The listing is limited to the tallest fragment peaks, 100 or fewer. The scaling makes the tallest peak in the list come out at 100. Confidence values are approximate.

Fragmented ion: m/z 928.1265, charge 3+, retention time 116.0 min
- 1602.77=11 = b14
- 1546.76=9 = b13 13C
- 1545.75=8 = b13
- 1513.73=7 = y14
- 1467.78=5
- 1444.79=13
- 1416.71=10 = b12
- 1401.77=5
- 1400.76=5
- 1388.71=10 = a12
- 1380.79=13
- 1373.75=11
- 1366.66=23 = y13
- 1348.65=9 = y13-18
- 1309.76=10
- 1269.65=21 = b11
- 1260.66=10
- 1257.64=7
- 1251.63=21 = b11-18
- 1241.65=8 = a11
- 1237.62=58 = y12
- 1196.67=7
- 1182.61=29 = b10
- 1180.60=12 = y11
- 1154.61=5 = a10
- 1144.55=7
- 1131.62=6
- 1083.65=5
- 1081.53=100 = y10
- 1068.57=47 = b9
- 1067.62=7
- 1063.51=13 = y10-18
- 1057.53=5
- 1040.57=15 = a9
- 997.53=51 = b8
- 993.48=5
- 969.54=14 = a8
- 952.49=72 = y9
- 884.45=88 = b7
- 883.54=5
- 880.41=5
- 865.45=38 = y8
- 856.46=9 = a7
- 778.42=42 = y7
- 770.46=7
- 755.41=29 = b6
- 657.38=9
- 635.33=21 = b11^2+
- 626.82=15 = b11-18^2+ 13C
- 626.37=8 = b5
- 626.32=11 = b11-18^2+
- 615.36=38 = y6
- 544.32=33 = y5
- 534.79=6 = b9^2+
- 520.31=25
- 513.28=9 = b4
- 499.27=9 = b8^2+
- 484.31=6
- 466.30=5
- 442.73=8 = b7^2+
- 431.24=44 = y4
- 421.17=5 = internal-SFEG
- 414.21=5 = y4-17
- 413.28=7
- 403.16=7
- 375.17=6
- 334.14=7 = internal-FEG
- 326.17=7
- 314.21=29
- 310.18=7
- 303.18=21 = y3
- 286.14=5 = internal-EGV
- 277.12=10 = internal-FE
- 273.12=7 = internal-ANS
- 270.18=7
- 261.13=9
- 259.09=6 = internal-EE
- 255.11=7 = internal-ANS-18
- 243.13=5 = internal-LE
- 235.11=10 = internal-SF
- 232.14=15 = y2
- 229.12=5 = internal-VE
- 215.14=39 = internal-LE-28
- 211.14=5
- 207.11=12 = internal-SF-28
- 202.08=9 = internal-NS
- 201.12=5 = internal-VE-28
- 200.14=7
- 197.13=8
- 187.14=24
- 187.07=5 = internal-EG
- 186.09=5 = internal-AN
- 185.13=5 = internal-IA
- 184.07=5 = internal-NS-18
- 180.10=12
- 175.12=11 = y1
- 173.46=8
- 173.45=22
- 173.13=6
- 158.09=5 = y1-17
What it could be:
  RLENLEEIANSFEGVESSYAIQAGR, 99%
Theoretical neutral mass: 2781.3570 Da; Precursor mass error: +0.3 ppm; Stretches of unproven order: R1-N4

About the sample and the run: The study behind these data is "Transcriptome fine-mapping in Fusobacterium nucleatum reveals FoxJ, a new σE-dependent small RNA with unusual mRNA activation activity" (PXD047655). The sample was taken from Fusobacterium nucleatum subsp. nucleatum ATCC 23726. Recorded for this sample: strain: ATCC 23726; material: cells; genome: NZ_CP028109.1. Peptides were generated by digestion with trypsin. Mass spectrometer: Orbitrap Fusion. Fragmentation method: HCD.